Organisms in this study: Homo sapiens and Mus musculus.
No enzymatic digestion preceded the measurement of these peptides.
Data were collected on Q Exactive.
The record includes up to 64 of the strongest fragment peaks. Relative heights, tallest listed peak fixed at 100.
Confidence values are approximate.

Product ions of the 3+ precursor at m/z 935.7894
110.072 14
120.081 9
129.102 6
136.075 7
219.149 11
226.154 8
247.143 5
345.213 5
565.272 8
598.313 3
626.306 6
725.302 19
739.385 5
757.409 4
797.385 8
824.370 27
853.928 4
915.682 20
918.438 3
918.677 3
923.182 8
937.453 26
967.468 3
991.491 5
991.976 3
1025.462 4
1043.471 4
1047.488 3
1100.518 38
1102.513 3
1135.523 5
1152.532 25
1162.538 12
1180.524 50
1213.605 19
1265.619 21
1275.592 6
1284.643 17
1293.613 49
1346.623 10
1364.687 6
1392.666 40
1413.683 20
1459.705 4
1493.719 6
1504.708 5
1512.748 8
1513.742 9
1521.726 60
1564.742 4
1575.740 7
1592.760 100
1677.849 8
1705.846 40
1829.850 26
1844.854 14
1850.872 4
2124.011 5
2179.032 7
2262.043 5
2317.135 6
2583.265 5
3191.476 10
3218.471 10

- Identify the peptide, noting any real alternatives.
  #1 FVNQHLC[+57.0215]GSHLVEALYLVC[+57.0215]GERGF [high]

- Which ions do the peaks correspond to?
  y5 = 565.272, y6 = 725.302, y7 = 824.370, y8 = 937.453, y9 = 1100.518, y10 = 1213.605, y11 = 1284.643, y12 = 1413.683, y13 = 1512.748, y20 = 2317.135, b2 = 247.143, b5 = 626.306, b6 = 739.385, b9 = 1043.471, b10 = 1180.524, b11 = 1293.613, b12 = 1392.666, b13 = 1521.726, b14 = 1592.760, b15 = 1705.846, b17++ = 991.491, b22 = 2583.265, b9-H2O = 1025.462, b11-H2O = 1275.592, b13-NH3 = 1504.708, b14-NH3 = 1575.740, a2 = 219.149, a5 = 598.313, a10 = 1152.532, a11 = 1265.619, a12 = 1364.687, a13 = 1493.719, a15 = 1677.849, imm H = 110.072, imm F = 120.081, imm Y = 136.075, y13 isotope = 1513.742

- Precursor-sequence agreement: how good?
  The m/z should be 935.7915 in theory, so the error is -2.2 ppm.

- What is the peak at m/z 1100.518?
  Peak m/z 1100.518 -> y9: the last 9 residues (YLVCGERGF), charge 1+.

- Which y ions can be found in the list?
  y5, y6, y7, y8, y9, y10, y11, y12, y13 and y20.